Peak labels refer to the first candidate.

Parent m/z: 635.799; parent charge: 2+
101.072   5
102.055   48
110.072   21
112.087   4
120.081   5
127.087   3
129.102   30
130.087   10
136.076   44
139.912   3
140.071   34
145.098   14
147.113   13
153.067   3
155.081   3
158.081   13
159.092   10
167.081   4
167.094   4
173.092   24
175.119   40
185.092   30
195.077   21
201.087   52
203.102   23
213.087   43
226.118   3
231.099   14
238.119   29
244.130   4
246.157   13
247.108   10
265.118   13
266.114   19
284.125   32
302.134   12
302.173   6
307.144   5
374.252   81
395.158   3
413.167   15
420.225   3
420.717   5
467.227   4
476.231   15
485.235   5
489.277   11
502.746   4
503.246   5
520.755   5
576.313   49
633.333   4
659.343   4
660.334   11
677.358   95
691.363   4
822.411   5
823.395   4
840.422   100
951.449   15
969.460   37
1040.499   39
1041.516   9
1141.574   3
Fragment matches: [(102.055, "a_1"), (112.087, "immonium R-NH3"), (136.076, "immonium Y"), (145.098, "int(TA-CO)"), (155.081, "int(TA-H2O)"), (173.092, "int(TA)"), (175.119, "y_1"), (201.087, "int(AE)"), (203.102, "a_2"), (213.087, "b_2-H2O"), (231.099, "b_2"), (244.130, "int(DK)"), (246.157, "y_2"), (247.108, "int(YT-H2O)"), (265.118, "int(YT)"), (284.125, "b_3-H2O"), (302.134, "b_3"), (374.252, "y_3"), (413.167, "b_4-H2O"), (420.717, "y_7^2"), (476.231, "y_8-H2O^2"), (485.235, "y_8^2"), (489.277, "y_4"), (520.755, "y_9^2"), (576.313, "y_5"), (659.343, "y_6-H2O"), (660.334, "y_6-NH3"), (677.358, "y_6"), (822.411, "y_7-H2O"), (823.395, "y_7-NH3"), (840.422, "y_7"), (951.449, "y_8-H2O"), (969.460, "y_8"), (1040.499, "y_9")]
ID: ETAEYTSDKAR
How sure: 0.99
Mods: none; Chemical formula: C52H83N15O22; Cleavages seen: 9 of 10; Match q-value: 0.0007; Observed mass: 1269.583 Da; Order taken from the database: E1-T2

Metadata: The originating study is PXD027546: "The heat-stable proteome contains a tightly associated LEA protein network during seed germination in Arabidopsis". Organism of origin: Arabidopsis thaliana. The sample: strain: Col-0; genotype: wild type; extract: heat-stable protein fraction. Protease: trypsin. Instrument: Q Exactive HF; fragmentation: HCD.